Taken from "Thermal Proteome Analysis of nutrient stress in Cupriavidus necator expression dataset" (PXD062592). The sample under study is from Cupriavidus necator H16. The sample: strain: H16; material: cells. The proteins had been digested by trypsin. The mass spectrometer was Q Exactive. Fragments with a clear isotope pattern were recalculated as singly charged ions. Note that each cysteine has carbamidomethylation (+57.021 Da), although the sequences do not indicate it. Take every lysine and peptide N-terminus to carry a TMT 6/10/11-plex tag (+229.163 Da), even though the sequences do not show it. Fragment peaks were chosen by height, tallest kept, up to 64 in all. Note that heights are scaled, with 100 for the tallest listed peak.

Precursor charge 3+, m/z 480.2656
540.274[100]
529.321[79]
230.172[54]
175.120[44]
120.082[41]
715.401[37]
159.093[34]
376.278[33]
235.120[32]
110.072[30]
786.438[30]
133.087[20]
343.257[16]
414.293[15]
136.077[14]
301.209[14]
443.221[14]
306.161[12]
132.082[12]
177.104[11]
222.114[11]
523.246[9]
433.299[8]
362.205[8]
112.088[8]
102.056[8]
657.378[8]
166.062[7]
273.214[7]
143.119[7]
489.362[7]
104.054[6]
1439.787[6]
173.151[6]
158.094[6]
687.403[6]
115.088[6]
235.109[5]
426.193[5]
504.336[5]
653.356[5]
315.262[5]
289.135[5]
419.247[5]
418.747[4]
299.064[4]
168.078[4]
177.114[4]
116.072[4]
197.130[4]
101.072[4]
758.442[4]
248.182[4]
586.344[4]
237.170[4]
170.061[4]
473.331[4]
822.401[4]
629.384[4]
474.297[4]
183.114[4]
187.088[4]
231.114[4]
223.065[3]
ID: ALDWAIPHMR, 99%
Formula: C63[13C]4H104N17[15N]O15S | Monoisotopic mass: 1437.7754 Da | Share of listed intensity explained: 64% | Bonds covered: 9 of 9 | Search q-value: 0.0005 | Species: Cupriavidus necator
Ions assigned:
- 175.120: y1
- 306.161: y2
- 443.221: y3
- 222.114: y3^2
- 540.274: y4
- 653.356: y5
- 301.209: b1
- 414.293: b2
- 529.321: b3
- 715.401: b4
- 786.438: b5
- 158.094: y1-NH3
- 289.135: y2-NH3
- 426.193: y3-NH3
- 523.246: y4-NH3
- 273.214: a1
- 687.403: a4
- 758.442: a5
- 235.120: internal-PH
- 104.054: imm(M)
- 110.072: imm(H)
- 112.088: imm(R-NH3)
- 159.093: imm(W)
- 230.172: tag ion